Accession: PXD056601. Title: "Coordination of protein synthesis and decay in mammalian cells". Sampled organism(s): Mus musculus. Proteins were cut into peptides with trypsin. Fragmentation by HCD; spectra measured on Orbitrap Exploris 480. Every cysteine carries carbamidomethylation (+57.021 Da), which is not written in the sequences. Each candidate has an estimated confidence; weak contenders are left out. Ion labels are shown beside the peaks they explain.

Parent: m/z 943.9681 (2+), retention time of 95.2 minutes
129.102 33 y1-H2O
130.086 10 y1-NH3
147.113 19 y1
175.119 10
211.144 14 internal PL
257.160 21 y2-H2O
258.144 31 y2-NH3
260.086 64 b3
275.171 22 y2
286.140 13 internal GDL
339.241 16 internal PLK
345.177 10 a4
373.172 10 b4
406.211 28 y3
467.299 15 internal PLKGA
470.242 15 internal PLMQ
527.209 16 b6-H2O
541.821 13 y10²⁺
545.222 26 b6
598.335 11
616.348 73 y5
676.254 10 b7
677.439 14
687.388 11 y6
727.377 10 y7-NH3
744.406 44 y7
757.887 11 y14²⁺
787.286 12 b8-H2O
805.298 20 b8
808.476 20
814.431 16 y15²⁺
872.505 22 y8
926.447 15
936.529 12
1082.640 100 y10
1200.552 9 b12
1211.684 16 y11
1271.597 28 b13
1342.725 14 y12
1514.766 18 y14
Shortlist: {"SGDLGDMEPLKGAPLMQK": "99%"}
Theoretical neutral mass: 1885.9278 Da; Cleavages seen: 12 of 17; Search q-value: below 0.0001; From protein: Catenin delta-1 (Ctnnd1, P30999); Location: 920-937; Organism: Mus musculus; Measured neutral mass: 1885.922 Da